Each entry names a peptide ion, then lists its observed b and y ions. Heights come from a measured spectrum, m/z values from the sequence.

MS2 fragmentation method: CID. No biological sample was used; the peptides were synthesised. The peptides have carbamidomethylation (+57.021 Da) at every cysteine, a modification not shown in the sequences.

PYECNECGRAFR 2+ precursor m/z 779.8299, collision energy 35
261.12 [201] "b2"
322.19 [68] "y2"
383.69 [100] "y6 2+"
390.17 [318] "b3"
393.22 [245] "y3"
448.21 [82] "y7 2+"
505.24 [198] "y8 2+"
549.33 [211] "y4"
550.20 [198] "b4"
585.25 [999] "y9 2+"
606.35 [141] "y5"
619.24 [228] "b10 2+"
649.77 [691] "y10 2+"
664.24 [173] "b5"
692.77 [93] "b11 2+"
731.30 [301] "y11 2+"
766.38 [572] "y6"
793.28 [85] "b6"
895.42 [78] "y7"
953.31 [19] "b7"
1009.46 [14] "y8"
1010.33 [27] "b8"
1166.44 [151] "b9"
1169.49 [49] "y9"
1237.47 [141] "b10"
1298.54 [48] "y10"
1384.54 [588] "b11"

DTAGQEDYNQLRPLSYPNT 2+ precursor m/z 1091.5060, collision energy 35
331.16 [138] "y3"
345.14 [1] "b4"
473.20 [14] "b5"
494.22 [116] "y4"
581.26 [36] "y5"
602.24 [25] "b6"
694.34 [3] "y6"
696.31 [7] "b12 2+"
717.27 [38] "b7"
733.38 [4] "y12 2+"
791.39 [738] "y7"
801.38 [3] "b14 2+"
855.41 [2] "y14 2+"
880.33 [48] "b8"
919.44 [25] "y15 2+"
926.43 [90] "b16 2+"
947.49 [573] "y8"
974.96 [64] "b17 2+"
983.47 [88] "y17 2+"
994.37 [50] "b9"
1031.98 [200] "b18 2+"
1033.99 [49] "y18 2+"
1060.58 [207] "y9"
1122.43 [71] "b10"
1188.64 [82] "y10"
1235.52 [214] "b11"
1302.68 [115] "y11"
1391.62 [999] "b12"
1465.74 [60] "y12"
1488.67 [4] "b13"
1580.77 [64] "y13"
1601.76 [187] "b14"
1688.79 [168] "b15"
1709.81 [36] "y14"
1837.87 [5] "y15"
1851.85 [633] "b16"

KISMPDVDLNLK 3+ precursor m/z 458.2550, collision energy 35
147.11 [214] "y1"
165.11 [4] "b3 2+"
242.19 [148] "b2"
244.17 [116] "y4 2+"
260.20 [205] "y2"
279.16 [52] "b5 2+"
301.68 [104] "y5 2+"
329.22 [90] "b3"
336.67 [239] "b6 2+"
351.21 [300] "y6 2+"
374.24 [222] "y3"
386.21 [599] "b7 2+"
460.26 [1] "b4"
487.32 [275] "y4"
500.26 [53] "b9 2+"
522.77 [42] "y9 2+"
557.28 [135] "b10 2+"
557.31 [135] "b5"
566.29 [243] "y10 2+"
602.35 [999] "y5"
613.83 [292] "b11 2+"
622.83 [223] "y11 2+"
672.34 [353] "b6"
701.42 [181] "y6"
771.41 [68] "b7"
816.45 [54] "y7"
913.50 [19] "y8"
1131.57 [5] "y10"

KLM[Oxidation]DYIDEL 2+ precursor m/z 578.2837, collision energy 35
242.19 [12] "b2"
261.14 [93] "y2"
334.16 [4] "b5 2+"
376.17 [288] "y3"
389.22 [172] "b3"
448.22 [57] "b7 2+"
489.26 [105] "y4"
504.25 [158] "b4"
512.74 [999] "b8 2+"
652.32 [46] "y5"
667.31 [175] "b5"
767.35 [80] "y6"
780.40 [756] "b6"
895.42 [377] "b7"
914.38 [18] "y7"
1024.47 [762] "b8"
1027.47 [3] "y8"

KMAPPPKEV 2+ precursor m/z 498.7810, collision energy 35
247.13 [58] "y2"
260.14 [109] "b2"
263.15 [21] "b5 2+"
285.17 [2] "y5 2+"
311.67 [12] "b6 2+"
331.18 [372] "b3"
333.69 [99] "y6 2+"
369.21 [14] "y7 2+"
375.22 [89] "y3"
375.72 [89] "b7 2+"
428.23 [88] "b4"
434.73 [20] "y8 2+"
440.24 [726] "b8 2+"
472.28 [150] "y4"
525.29 [92] "b5"
569.33 [187] "y5"
622.34 [60] "b6"
666.38 [999] "y6"
737.42 [490] "y7"
750.43 [434] "b7"
868.46 [363] "y8"
879.48 [12] "b8"

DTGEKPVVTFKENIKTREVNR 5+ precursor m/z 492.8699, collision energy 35
145.08 [4] "y2 2+"
175.12 [38] "y1"
194.62 [1] "y3 2+"
217.08 [142] "b2"
225.13 [2] "y5 3+"
258.81 [5] "y6 3+"
259.14 [5] "y4 2+"
266.12 [8] "b5 2+"
274.10 [5] "b3"
289.16 [5] "y2"
301.51 [9] "y7 3+"
337.19 [10] "y5 2+"
339.21 [13] "y8 3+"
364.18 [21] "b7 2+"
377.22 [51] "y9 3+"
387.71 [44] "y6 2+"
403.15 [31] "b4"
413.72 [384] "b8 2+"
420.23 [42] "y10 3+"
444.57 [25] "b12 3+"
451.76 [115] "y7 2+"
462.93 [164] "y11 3+"
464.24 [999] "b9 2+"
508.30 [39] "y8 2+"
511.95 [244] "y12 3+"
517.27 [34] "y4"
520.28 [24] "b14 3+"
531.24 [38] "b5"
537.78 [21] "b10 2+"
565.33 [80] "y9 2+"
578.66 [699] "y14 3+"
596.66 [21] "b16 3+"
601.82 [21] "b11 2+"
611.68 [52] "y15 3+"
628.29 [33] "b6"
629.85 [106] "y10 2+"
666.35 [43] "b12 2+"
673.37 [27] "y5"
686.73 [64] "y17 3+"
691.70 [20] "b18 3+"
693.89 [117] "y11 2+"
723.37 [23] "b13 2+"
727.36 [178] "b7"
748.75 [8] "y19 3+"
762.74 [4] "b20 3+"
774.42 [9] "y6"
779.91 [2] "b14 2+"
817.95 [11] "y13 2+"
826.43 [44] "b8"
867.49 [12] "y14 2+"
894.48 [1] "b16 2+"
917.02 [2] "y15 2+"
927.48 [4] "b9"
1029.59 [1] "y17 2+"
1074.55 [4] "b10"
1086.59 [1] "b19 2+"
1094.12 [1] "y18 2+"
1173.15 [1] "y20 2+"

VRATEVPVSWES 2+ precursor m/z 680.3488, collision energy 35
235.09 [33] "y2"
256.18 [11] "b2"
327.21 [9] "b3"
328.69 [5] "b6 2+"
377.22 [6] "b7 2+"
421.17 [56] "y3"
426.75 [1] "b8 2+"
428.26 [13] "b4"
470.27 [31] "b9 2+"
508.20 [79] "y4"
557.30 [132] "b5"
563.31 [153] "b10 2+"
607.27 [8] "y5"
627.83 [790] "b11 2+"
630.81 [7] "y11 2+"
656.37 [999] "b6"
704.33 [730] "y6"
753.43 [8] "b7"
803.39 [81] "y7"
852.49 [309] "b8"
932.44 [14] "y8"
939.53 [174] "b9"
1033.48 [4] "y9"
1104.52 [19] "y10"
1125.61 [210] "b10"
1254.65 [2] "b11"